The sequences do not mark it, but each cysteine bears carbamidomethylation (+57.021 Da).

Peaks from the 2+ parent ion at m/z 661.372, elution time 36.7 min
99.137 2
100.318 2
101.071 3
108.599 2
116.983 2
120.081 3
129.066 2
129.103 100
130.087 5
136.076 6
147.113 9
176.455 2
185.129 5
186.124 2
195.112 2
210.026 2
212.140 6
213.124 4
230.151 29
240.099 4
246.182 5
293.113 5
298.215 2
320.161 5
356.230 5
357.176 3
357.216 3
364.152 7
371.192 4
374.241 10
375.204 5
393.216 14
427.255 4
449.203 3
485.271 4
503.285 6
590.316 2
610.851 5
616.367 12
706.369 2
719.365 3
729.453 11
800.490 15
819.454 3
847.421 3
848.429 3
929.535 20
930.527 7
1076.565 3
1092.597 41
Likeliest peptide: TKYEALLEQVK (99%)
Modified residues: none | Elemental formula: C60H100N14O19 | Calculated mass: 1320.7289 Da | Explained intensity: 86% | Cleavages seen: 10 of 10 | Observed mass: 1320.729 Da | Residues the ladder does not order: none
Annotation:
m/z 129.10: y1-18
m/z 1092.60: y9
m/z 230.15: b2
m/z 929.54: y8
m/z 800.49: y7
m/z 393.22: b3
m/z 616.37: y5
m/z 729.45: y6
m/z 374.24: y3
m/z 147.11: y1
m/z 364.15: int YEA
m/z 503.29: y4
m/z 136.08: immonium Y
m/z 212.14: b2-18
m/z 130.09: y1-17
m/z 246.18: y2
m/z 610.85: y10^2
m/z 185.13: int AL
m/z 293.11: int YE
m/z 375.20: b3-18
m/z 356.23: y3-18
m/z 213.12: b2-17
m/z 485.27: y4-18
m/z 371.19: int LEQ
m/z 427.26: int EALL
m/z 101.07: immonium Q
m/z 357.22: y3-17
m/z 1076.57: b9
m/z 357.18: int EQV
m/z 298.22: int ALL

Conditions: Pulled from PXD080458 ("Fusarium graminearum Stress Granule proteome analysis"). The sample under study is from Fusarium graminearum. Proteins were digested with trypsin. Measured on Q Exactive.